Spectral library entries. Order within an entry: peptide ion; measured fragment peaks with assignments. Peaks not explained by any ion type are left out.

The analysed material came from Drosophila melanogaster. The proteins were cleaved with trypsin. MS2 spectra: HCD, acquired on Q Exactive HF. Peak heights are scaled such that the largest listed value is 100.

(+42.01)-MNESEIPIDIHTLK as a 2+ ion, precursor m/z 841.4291
- MZ=129.102; height=18.15; label=y1-18
- MZ=130.086; height=5.83; label=y1-17
- MZ=147.113; height=14.36; label=y1
- MZ=174.058; height=21.18; label=b1
- MZ=226.082; height=7.95; label=int NE-18
- MZ=244.093; height=48.83; label=int NE
- MZ=288.101; height=30.52; label=b2
- MZ=326.171; height=7.18; label=int PID
- MZ=417.142; height=44.78; label=b3
- MZ=468.774; height=5.89; label=y8^2
- MZ=486.165; height=25.88; label=b4-18
- MZ=498.305; height=16.74; label=y4
- MZ=576.313; height=5.80; label=int PIDIH
- MZ=611.389; height=15.47; label=y5
- MZ=615.204; height=14.10; label=b5-18
- MZ=918.544; height=7.29; label=y8-18
- MZ=936.556; height=100.00; label=y8
- MZ=1049.633; height=8.70; label=y9
- MZ=1265.703; height=15.05; label=y11
Probability: 0.99

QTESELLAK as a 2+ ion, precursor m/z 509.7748
- MZ=84.045; height=64.95; label=imm. E-18
- MZ=84.082; height=49.36; label=imm. K-17
- MZ=86.097; height=94.84; label=imm. L/I
- MZ=101.072; height=43.20; label=a1
- MZ=102.056; height=63.57; label=imm. E
- MZ=129.103; height=83.85; label=y1-18
- MZ=130.087; height=49.70; label=y1-17
- MZ=147.113; height=99.20; label=y1
- MZ=212.103; height=18.62; label=b2-18
- MZ=213.087; height=28.08; label=b2-17
- MZ=218.150; height=100.00; label=y2
- MZ=331.236; height=30.14; label=y3
- MZ=444.318; height=32.49; label=y4
- MZ=500.769; height=57.00; label=parent-18^2
- MZ=557.220; height=22.42; label=b5-18
- MZ=660.395; height=42.83; label=y6
- MZ=670.304; height=40.38; label=b6-18
- MZ=789.440; height=30.40; label=y7
Probability: 0.99

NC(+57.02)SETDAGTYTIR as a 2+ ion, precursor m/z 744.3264
- MZ=133.043; height=8.15; label=imm. C(cam)
- MZ=175.119; height=25.27; label=y1
- MZ=199.071; height=3.17; label=int SE-18
- MZ=217.082; height=3.33; label=int SE
- MZ=220.074; height=3.25; label=int C(+57.02)S-28
- MZ=230.059; height=5.94; label=int C(+57.02)S-18
- MZ=247.086; height=17.30; label=a2
- MZ=248.069; height=5.67; label=int C(+57.02)S
- MZ=258.054; height=22.25; label=b2-17
- MZ=275.081; height=84.47; label=b2
- MZ=288.201; height=10.20; label=y2
- MZ=344.101; height=12.35; label=b3-18
- MZ=362.113; height=7.64; label=b3
- MZ=389.251; height=15.70; label=y3
- MZ=473.146; height=6.12; label=b4-18
- MZ=552.316; height=16.35; label=y4
- MZ=653.361; height=13.17; label=y5
- MZ=710.384; height=68.46; label=y6
- MZ=781.421; height=89.65; label=y7
- MZ=896.448; height=50.73; label=y8
- MZ=979.489; height=6.97; label=y9-18
- MZ=997.496; height=77.29; label=y9
- MZ=1108.530; height=9.37; label=y10-18
- MZ=1126.538; height=42.07; label=y10
- MZ=1195.549; height=15.16; label=y11-18
- MZ=1213.569; height=100.00; label=y11
Probability: 0.99

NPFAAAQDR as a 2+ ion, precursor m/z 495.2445
- MZ=70.066; height=98.99; label=imm. P
- MZ=84.045; height=60.49; label=imm. Q-17
- MZ=101.071; height=81.21; label=imm. Q
- MZ=120.081; height=57.66; label=imm. F
- MZ=175.119; height=80.73; label=y1
- MZ=342.145; height=32.11; label=b3-17
- MZ=489.243; height=30.06; label=y4
- MZ=560.277; height=72.34; label=y5
- MZ=631.316; height=100.00; label=y6
- MZ=778.383; height=38.73; label=y7
Probability: 0.95

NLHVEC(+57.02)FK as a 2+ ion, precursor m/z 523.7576
- MZ=84.045; height=8.91; label=imm. E-18
- MZ=84.081; height=38.99; label=imm. K-17
- MZ=86.097; height=100.00; label=imm. L/I
- MZ=110.072; height=86.77; label=imm. H
- MZ=120.081; height=40.43; label=imm. F
- MZ=129.102; height=57.96; label=y1-18
- MZ=130.087; height=26.20; label=y1-17
- MZ=133.043; height=7.78; label=imm. C(cam)
- MZ=147.113; height=36.99; label=y1
- MZ=200.139; height=56.20; label=a2
- MZ=209.140; height=6.19; label=int HV-28
- MZ=237.134; height=7.73; label=int HV
- MZ=251.151; height=7.15; label=int LH
- MZ=294.181; height=9.37; label=y2
- MZ=347.183; height=10.31; label=b3-18
- MZ=365.192; height=18.77; label=b3
- MZ=389.147; height=6.43; label=int VEC(+57.02)
- MZ=410.193; height=63.38; label=y6^2
- MZ=454.214; height=17.57; label=y3
- MZ=583.255; height=30.27; label=y4
- MZ=682.322; height=45.41; label=y5
- MZ=819.376; height=29.39; label=y6
Probability: 0.99